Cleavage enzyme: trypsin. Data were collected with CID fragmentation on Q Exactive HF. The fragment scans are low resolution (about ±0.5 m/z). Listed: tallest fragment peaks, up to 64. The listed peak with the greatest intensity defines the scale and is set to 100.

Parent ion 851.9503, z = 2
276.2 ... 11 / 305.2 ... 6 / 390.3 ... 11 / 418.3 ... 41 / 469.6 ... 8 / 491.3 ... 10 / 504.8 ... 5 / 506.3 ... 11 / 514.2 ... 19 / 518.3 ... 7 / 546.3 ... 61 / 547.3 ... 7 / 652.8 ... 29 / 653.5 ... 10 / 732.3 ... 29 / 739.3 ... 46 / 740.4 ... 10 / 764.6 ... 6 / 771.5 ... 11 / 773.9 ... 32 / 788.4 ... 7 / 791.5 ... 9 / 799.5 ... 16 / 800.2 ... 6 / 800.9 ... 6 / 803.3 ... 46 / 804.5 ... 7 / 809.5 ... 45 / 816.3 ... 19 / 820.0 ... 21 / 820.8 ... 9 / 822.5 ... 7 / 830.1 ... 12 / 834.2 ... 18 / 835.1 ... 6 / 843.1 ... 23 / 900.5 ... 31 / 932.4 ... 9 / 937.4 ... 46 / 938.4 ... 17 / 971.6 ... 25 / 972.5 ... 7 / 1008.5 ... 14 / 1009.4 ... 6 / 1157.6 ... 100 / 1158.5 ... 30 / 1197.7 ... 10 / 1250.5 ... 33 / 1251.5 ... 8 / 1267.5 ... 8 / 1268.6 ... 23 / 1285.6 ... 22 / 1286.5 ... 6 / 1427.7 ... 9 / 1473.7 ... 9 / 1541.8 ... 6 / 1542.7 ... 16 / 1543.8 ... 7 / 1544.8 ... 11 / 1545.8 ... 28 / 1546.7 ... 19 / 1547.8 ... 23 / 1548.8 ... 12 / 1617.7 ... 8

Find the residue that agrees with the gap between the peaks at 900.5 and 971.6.
Measured gap 71.1 versus residue mass 71.0: a match to alanine (A).

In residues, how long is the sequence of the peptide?
12 amino acid residues.

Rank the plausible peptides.
[+304.2071]-LQPQEAPETETR
Match confidence: very strong, 99%
Next best: none

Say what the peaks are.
{"1157.6": "y10", "546.3": "b2", "803.3": "y7", "418.3": "b1", "900.5": "b5", "1158.5": "y10 isotope", "732.3": "y6", "971.6": "b6", "843.1": "precursor-H2O++", "1268.6": "y11-NH3", "1285.6": "y11", "506.3": "y4", "276.2": "y2", "771.5": "b4", "390.3": "a1", "1197.7": "b8", "1427.7": "b10", "932.4": "y8", "1267.5": "y11-H2O", "518.3": "a2", "547.3": "b2 isotope", "972.5": "b6 isotope", "804.5": "y7 isotope", "1286.5": "y11 isotope"}